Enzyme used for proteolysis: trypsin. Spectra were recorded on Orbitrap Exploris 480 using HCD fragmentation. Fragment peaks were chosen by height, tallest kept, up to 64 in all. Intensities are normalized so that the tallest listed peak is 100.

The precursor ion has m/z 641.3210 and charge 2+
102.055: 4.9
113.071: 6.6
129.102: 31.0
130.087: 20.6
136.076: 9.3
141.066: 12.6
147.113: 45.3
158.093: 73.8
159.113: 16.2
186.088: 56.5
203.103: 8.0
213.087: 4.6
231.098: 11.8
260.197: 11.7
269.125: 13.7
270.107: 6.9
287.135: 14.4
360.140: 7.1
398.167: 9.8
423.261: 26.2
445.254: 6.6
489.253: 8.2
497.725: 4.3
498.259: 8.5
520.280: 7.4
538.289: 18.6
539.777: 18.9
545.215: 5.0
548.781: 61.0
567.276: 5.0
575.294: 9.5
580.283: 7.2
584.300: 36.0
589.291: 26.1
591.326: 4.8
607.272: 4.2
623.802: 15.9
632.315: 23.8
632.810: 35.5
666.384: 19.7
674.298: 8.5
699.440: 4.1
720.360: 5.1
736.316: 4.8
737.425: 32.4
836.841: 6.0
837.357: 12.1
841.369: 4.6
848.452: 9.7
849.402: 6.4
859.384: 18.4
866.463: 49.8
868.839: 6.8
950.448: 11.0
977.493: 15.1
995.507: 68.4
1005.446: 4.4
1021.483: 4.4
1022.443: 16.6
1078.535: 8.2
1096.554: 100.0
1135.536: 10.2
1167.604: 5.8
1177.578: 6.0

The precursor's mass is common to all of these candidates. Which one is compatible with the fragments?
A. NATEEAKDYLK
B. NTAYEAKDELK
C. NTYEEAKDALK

A
Matched b and y fragment ions: 18 for A, 9 for B and 6 for C.

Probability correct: 99%
Explained peaks:
y9 1096.554
a2 158.093
y8 995.507
y9 2+ 548.781
b2 186.088
y7 866.463
y1 147.113
y10 2+ 584.300
prec-NH3 2+ 632.810
y6 737.425
y1-H2O 129.102
y3 423.261
prec-H2O 2+ 632.315
y1-NH3 130.087
y5 666.384
y9-H2O 2+ 539.777
y4 538.289
b8 859.384
b9 1022.443
y8-H2O 977.493
b3 287.135
b3-H2O 269.125
TE internal 231.098
y2 260.197
b10 1135.536
b4-H2O 398.167
y7-H2O 848.452
y10-H2O 2+ 575.294
Y immonium 136.076
y8 2+ 498.259
y9-H2O 1078.535
y8-H2O 2+ 489.253
TE-CO internal 203.103
y4-H2O 520.280
TEE internal 360.140
b3-NH3 270.107
b5 545.215
E immonium 102.055
b8-H2O 841.369
TE-H2O internal 213.087